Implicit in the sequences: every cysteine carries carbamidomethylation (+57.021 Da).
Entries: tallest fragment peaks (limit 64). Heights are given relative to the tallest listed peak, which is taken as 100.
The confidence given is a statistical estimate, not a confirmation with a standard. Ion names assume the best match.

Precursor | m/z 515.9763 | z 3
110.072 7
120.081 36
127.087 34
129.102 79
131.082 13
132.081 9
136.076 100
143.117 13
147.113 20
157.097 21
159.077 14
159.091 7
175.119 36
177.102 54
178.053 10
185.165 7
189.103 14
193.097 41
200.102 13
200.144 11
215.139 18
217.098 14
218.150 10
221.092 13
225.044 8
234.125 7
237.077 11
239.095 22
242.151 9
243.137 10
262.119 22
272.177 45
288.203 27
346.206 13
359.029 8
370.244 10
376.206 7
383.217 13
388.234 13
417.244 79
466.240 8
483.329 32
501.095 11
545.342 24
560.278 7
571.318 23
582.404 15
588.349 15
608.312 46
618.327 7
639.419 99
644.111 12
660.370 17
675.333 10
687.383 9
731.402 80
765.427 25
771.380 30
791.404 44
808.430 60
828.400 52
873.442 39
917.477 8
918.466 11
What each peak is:
- 147.113: y1 +K
- 218.150: y2 +A
- 346.206: y3 +Q
- 417.244: y4 +A
- 588.349: y5 +K[+43.0058]
- 376.206: y6++ +Y
- 808.430: y7 +G
- 370.244: b3 +KLQ
- 483.329: b4 +L
- 582.404: b5 +V
- 639.419: b6 +G
- 129.102: y1-H2O
- 571.318: y5-NH3
- 791.404: y7-NH3
- 136.076: imm(Y)
ID: KLQLVGVGYK[+43.0058]AQAK, probable, 90%
Molecular formula: C70H120N20O19; Theoretical neutral mass: 1544.9039 Da; Explained intensity: 38%; Bonds covered: 11 of 13; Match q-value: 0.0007; Measured neutral mass: 1544.907 Da; Order taken from the database: K1-Q3

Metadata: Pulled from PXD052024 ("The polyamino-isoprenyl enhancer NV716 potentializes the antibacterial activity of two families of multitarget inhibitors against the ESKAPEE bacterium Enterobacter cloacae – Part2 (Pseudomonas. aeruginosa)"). The specimen is from Pseudomonas aeruginosa BWHPSA046. Sample details: strain: PAO1; material: total cell lysate; extract: streptavidin enrichment of desthiobiotin-clicked proteins. Protease used: trypsin. Instrument: Q Exactive Plus. Fragment peaks have been charge-reduced to 1+ wherever their charge could be determined.